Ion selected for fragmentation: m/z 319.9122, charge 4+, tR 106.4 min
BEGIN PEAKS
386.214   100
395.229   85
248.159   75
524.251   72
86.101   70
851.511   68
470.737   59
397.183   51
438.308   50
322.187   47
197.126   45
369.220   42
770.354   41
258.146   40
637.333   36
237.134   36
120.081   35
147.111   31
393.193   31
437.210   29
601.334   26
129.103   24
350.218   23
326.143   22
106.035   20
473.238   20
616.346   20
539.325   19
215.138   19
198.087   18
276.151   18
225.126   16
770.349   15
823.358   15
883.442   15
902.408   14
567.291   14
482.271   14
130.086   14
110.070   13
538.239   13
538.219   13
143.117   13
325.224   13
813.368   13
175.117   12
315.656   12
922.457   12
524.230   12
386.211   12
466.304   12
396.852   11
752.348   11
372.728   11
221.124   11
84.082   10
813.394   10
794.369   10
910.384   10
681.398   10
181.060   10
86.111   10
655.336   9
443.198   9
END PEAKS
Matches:
  VHLNLH(+57.02)DDEK, 55%
  VHLNLHD(+57.02)DEK, 10%
  VHLNLHDD(+57.02)EK, 10%
  something else, 25%
Same sequence; the site is what is uncertain.
Precursor neutral mass: 1275.620 Da
Matched peaks (top candidate):
147.111 → y1
276.151 → y2
813.368 → y6
393.193 → y9(3+)
237.134 → b2
350.218 → b3
386.214 → b6(2+)
129.103 → y1-18
130.086 → y1-17
258.146 → y2-18
910.384 → y7-17
315.656 → prec-17(4+)
538.219 → internal-LH(+57.02)DD
110.070 → imm. H

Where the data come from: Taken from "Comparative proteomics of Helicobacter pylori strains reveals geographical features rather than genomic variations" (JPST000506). Recorded for this sample: organism: Helicobacter pylori. Digest: trypsin.